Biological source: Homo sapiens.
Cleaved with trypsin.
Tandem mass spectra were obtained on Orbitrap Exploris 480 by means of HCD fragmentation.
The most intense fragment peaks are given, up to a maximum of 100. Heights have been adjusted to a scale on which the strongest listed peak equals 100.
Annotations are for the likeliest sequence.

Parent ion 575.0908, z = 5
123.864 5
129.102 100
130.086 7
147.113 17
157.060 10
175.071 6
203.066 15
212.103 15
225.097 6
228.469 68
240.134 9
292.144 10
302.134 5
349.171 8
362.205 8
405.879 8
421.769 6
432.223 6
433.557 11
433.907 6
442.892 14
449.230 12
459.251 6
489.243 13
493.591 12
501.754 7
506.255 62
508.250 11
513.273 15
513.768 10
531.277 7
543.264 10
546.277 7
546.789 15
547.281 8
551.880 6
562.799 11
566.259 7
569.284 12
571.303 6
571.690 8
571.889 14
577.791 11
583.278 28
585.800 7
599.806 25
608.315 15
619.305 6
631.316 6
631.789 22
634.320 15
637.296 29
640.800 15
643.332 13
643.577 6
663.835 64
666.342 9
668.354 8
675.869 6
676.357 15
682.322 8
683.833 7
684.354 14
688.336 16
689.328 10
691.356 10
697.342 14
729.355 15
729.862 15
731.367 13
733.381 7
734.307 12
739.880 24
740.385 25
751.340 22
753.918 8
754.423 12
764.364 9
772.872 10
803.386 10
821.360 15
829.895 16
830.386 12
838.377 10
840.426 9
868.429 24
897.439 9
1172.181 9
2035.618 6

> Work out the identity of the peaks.
ion	m/z
y1-H2O+	129.10
y1-NH3+	130.09
y1+	147.11
a2+	175.07
b2+	203.07
y5++	292.14
b3+	302.13
y3+	349.17
y8++	449.23
y13+++	493.59
y9++	513.27
y14+++	531.28
y5-NH3+	566.26
y10-NH3++	569.28
parent-NH3^5	571.69
parent-NH3^5 isotope	571.89
y10++	577.79
y5+	583.28
b12-H2O++	631.79
b12++	640.80
b13-H2O++	688.34
y12++	691.36
b13++	697.34
b7+	731.37
y13++	739.88
y13++ isotope	740.39
a8+	840.43
b8+	868.43
y8+	897.44

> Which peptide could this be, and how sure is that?
SDVSKDVHHSTSLPNLEKEGKPHSDK
Match confidence: almost certain

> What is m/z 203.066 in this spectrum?
Identity of m/z 203.066: b2+ - the first 2 residues (SD), charge 1+.